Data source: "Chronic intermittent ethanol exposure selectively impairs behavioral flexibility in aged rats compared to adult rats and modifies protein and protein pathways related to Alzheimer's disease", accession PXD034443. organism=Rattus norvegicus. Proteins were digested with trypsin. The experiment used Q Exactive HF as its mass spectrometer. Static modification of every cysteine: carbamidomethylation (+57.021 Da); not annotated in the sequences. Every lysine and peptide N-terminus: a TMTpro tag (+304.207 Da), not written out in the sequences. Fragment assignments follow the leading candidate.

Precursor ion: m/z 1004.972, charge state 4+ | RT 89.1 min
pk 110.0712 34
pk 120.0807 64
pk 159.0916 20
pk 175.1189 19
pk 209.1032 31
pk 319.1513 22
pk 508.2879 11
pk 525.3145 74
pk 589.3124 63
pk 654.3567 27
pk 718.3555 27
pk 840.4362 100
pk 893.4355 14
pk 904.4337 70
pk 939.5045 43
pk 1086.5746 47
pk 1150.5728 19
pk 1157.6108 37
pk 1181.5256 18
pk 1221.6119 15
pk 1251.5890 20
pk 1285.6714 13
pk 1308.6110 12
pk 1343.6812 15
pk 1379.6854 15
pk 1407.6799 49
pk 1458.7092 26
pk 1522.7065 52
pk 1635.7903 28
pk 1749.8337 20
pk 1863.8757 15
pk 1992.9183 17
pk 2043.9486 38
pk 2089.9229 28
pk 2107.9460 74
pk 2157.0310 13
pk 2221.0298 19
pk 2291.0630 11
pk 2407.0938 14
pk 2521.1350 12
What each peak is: {"imm(H)": 110.0712, "imm(F)": 120.0807, "imm(W)": 159.0916, "y1": 175.1189, "y5-CH4SO": 525.3145, "y5": 589.3124, "y6-CH4SO": 654.3567, "y6": 718.3555, "y7-CH4SO": 840.4362, "y7": 904.4337, "y8-CH4SO": 939.5045, "y9-CH4SO": 1086.5746, "y9": 1150.5728, "y10-CH4SO": 1157.6108, "y10": 1221.6119, "b8": 1251.5890, "y11-CH4SO": 1285.6714, "b9": 1308.6110, "b10-CH4SO": 1343.6812, "a10": 1379.6854, "b10": 1407.6799, "b11-CH4SO": 1458.7092, "b11": 1522.7065, "b12": 1635.7903, "b13": 1749.8337, "b14": 1863.8757, "b15": 1992.9183, "b16-CH4SO": 2043.9486, "b16-H2O": 2089.9229, "b16": 2107.9460, "b17-CH4SO": 2157.0310, "b17": 2221.0298, "b19": 2407.0938, "b20": 2521.1350}
Top hit: HAQGGM(+15.99)WYGVDINNEDIADNFQAFVWEPAM(+15.99)VR, probability 99%
Mods: oxidation on M6 and oxidation on M30; Formula: C173[13C]7H259N45[15N]2O54S2; Monoisotopic mass: 4015.8582 Da; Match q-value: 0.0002; Protein's organism: Rattus norvegicus; Measured neutral mass: 4015.859 Da